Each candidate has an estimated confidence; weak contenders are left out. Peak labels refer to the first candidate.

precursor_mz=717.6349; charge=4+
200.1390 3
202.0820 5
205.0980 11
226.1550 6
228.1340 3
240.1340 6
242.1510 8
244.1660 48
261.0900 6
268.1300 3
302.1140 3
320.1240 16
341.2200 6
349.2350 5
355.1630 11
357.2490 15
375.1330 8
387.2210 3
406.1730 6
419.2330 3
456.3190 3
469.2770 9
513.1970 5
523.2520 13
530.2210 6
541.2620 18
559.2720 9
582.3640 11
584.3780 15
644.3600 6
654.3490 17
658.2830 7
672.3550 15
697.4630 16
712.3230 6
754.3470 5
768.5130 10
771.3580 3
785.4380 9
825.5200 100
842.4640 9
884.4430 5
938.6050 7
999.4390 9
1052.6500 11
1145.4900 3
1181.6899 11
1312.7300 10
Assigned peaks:
* 244.17 = y(2) +PK
* 357.25 = y(3) +L
* 456.32 = y(4) +V
* 584.38 = y(5) +Q
* 697.46 = y(6) +I
* 349.24 = y(6)^2
* 825.52 = y(8) +GA
* 938.61 = y(9) +I
* 1052.65 = y(10) +N
* 1181.69 = y(11) +E
* 1312.73 = y(12) +M
* 559.27 = b(6)
* 672.36 = b(7) +L
* 785.44 = b(8) +L
* 842.46 = b(9) +G
* 226.16 = y(2)-H2O
* 268.13 = b(3)-H2O
* 355.16 = b(4)-H2O
* 541.26 = b(6)-H2O
* 654.35 = b(7)-H2O
* 644.36 = a(7)
* 200.14 = NI-CO internal
* 202.08 = SN internal
* 228.13 = NI internal
* 242.15 = QL internal
* 261.09 = ME internal
* 341.22 = IQV internal
* 375.13 = MEN internal
Shortlist:
  EGVSSVLLGASNAEQLMENIGAIQVLPK (confident, 99%)
Modifications: none
Calculated mass: 2866.5110 Da
Error: -0.2 ppm
Bonds covered: 14 of 27
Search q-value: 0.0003
Protein match: Voltage-gated potassium channel subunit beta-2 (Kcnab2, P62482)
Protein's organism: Mus musculus
Observed mass: 2866.510 Da
Peptide ends: one end was not made by the enzyme

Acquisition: This sample is of Mus musculus origin. Recorded for this sample: material: brain. Peptides were generated by digestion with trypsin. The peptides were measured on Q Exactive.